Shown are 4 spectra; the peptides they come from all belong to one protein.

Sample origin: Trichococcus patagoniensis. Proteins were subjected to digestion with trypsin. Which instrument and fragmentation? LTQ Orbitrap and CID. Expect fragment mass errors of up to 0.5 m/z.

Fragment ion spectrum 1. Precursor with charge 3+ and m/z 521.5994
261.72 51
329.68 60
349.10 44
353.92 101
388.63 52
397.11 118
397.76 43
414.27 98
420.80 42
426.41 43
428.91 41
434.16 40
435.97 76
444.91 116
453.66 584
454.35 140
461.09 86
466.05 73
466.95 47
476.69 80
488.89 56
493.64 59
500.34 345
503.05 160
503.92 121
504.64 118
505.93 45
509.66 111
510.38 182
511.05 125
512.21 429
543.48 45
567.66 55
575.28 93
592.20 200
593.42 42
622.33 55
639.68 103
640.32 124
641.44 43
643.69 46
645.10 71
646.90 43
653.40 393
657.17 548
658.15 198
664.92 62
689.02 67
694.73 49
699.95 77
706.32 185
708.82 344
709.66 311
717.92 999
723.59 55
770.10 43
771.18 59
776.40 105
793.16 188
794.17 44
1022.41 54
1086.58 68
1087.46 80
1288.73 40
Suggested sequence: KENGIDLSNDKMAK
Probability: 0.99
Could also be: none in contention
Peak labels: 349.10 = y3+ | 353.92 = y6++ or b3-H2O+ | 397.11 = y7++ | 444.91 = y8-H2O++ | 453.66 = y8++ | 511.05 = y9++ | 567.66 = y10++ | 575.28 = y5-NH3+ | 592.20 = y5+ | 640.32 = b6-NH3+ | 641.44 = b6-NH3+ iso1 | 653.40 = y12++ | 657.17 = b6+ | 658.15 = b6+ iso1 | 706.32 = y6+ | 708.82 = b13++ | 717.92 = y13++ | 793.16 = y7+ | 794.17 = y7+ iso1 | 1086.58 = b10+

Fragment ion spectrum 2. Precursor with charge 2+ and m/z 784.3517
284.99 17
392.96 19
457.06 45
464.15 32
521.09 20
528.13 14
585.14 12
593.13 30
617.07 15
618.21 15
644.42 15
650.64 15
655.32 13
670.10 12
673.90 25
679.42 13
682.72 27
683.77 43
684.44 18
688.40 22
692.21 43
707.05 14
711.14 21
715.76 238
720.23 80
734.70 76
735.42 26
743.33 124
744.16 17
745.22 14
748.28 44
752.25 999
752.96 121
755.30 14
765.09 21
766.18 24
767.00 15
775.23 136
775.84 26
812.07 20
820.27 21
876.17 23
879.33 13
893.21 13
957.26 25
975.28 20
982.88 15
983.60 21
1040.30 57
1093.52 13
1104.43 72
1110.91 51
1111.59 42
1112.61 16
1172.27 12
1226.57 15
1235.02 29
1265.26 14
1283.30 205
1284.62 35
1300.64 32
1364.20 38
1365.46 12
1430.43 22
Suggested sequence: HM(+15.99)GDAGYKVEMEGK
Probability: 0.99
Could also be: none in contention
Peak labels: 457.06 = b4+ | 464.15 = y4+ | 593.13 = y5+ | 692.21 = y6+ | 715.76 = y13++ | 720.23 = a7+ | 748.28 = b7+ | 775.23 = precursor-H2O++ | 820.27 = y7+ | 876.17 = b8+ | 957.26 = b9-H2O+ | 1040.30 = y9+ | 1104.43 = b10+ | 1111.59 = y10+ | 1112.61 = y10+ iso1 | 1283.30 = y12+ | 1430.43 = y13+

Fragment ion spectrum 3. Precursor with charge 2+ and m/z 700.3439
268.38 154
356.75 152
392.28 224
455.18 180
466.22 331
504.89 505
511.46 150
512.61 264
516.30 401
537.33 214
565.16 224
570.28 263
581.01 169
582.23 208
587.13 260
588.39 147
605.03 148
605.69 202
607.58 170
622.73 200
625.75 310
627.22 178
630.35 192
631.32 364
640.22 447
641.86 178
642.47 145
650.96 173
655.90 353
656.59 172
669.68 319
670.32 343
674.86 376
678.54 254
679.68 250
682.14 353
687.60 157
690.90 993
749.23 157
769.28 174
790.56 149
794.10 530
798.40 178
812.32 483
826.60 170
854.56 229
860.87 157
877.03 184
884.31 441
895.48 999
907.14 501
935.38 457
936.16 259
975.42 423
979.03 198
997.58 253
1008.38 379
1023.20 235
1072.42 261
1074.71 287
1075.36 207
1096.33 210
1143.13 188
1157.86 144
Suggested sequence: FDEITYDLVER
Probability: 0.99
Could also be: none in contention
Peak labels: 392.28 = b3+ | 504.89 = y8++ | 516.30 = y4+ | 631.32 = y5+ | 690.90 = precursor-H2O++ | 769.28 = b6+ | 794.10 = y6+ | 884.31 = b7+ | 895.48 = y7+ | 997.58 = b8+ | 1008.38 = y8+ | 1096.33 = b9+

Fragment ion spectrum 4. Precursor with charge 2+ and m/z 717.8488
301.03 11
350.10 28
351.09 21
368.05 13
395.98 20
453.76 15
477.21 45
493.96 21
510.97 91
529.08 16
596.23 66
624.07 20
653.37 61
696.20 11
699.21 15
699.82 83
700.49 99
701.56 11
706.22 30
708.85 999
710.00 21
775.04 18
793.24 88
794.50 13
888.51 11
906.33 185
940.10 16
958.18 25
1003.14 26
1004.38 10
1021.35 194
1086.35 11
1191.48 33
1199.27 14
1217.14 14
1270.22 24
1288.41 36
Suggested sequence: ENGIDLSNDKMAK
Probability: 0.99
Could also be: none in contention
Peak labels: 301.03 = b3+ | 395.98 = b4-H2O+ | 477.21 = y4+ | 510.97 = b5-H2O+ or y9++ | 529.08 = b5+ | 596.23 = y11++ | 624.07 = b6-H2O+ | 653.37 = y12++ | 706.22 = y6+ | 708.85 = precursor-H2O++ | 793.24 = y7+ | 906.33 = y8+ | 958.18 = b9+ | 1021.35 = y9+ | 1086.35 = b10+ | 1191.48 = y11+ | 1288.41 = b12+

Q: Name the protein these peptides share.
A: Chaperone protein DnaK (dnaK, A0A2T5ILN3).

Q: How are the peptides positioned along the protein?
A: HMGDAGYKVEMEGK (70-83), KENGIDLSNDKMAK (217-230), ENGIDLSNDKMAK (218-230), FDEITYDLVER (276-286).

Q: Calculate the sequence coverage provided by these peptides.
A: 39 of 606 residues (6%).